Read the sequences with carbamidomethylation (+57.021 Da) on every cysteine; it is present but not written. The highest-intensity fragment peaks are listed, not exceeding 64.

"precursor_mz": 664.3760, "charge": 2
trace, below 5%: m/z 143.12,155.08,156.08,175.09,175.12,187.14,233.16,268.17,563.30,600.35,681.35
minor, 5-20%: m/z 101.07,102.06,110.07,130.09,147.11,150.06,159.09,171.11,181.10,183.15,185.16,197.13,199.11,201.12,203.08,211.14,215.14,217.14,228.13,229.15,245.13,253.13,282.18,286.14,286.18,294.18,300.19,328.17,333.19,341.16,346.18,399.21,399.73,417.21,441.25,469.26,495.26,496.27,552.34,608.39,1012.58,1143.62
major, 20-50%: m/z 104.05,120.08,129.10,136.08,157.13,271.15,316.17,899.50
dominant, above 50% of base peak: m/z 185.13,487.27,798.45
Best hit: LAMLTPTIPGWK
Assignment confidence: almost certain
Modifications: none | Chemical formula: C63H102N14O15S | Monoisotopic mass: 1326.7370 Da | Intensity explained: 68% | Cleavages seen: 8 of 11 | Precursor neutral mass: 1326.737 Da | Cleavage: one end was not made by the enzyme | Residues whose order the peaks leave open: L1-A2, P6-T7, P9-G10
Fragment matches: {"y1": 147.11, "y2": 333.19, "y4": 487.27, "y5": 600.35, "y7": 798.45, "y7²⁺": 399.73, "y8": 899.50, "y9": 1012.58, "y10": 1143.62, "b2": 185.13, "b3": 316.17, "y1-H2O": 129.10, "y1-NH3": 130.09, "y4-H2O": 469.26, "y8-H2O²⁺": 441.25, "a2": 157.13, "int(PG)": 155.08, "int(TP-CO)": 171.11, "int(AM-CO)": 175.09, "int(TP-H2O)": 181.10, "int(IP-CO)": 183.15, "int(LT-CO)": 187.14, "int(LT-H2O)": 197.13, "int(TP)": 199.11, "int(AM)": 203.08, "int(IP)": 211.14, "int(LT)": 215.14, "int(ML-CO)": 217.14, "int(ML)": 245.13, "int(IPG)": 268.17, "int(MLT-H2O)": 328.17, "int(PGW)": 341.16, "int(MLT)": 346.18, "int(AMLT)": 417.21, "M immonium": 104.05, "W immonium": 159.09}

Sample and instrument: Organism(s): Nematostella vectensis. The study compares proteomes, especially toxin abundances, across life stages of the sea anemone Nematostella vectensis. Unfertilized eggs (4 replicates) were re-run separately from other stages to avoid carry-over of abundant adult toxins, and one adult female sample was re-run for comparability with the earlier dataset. Protease for the digest: trypsin. Precursors were fragmented using HCD; instrument: Q Exactive.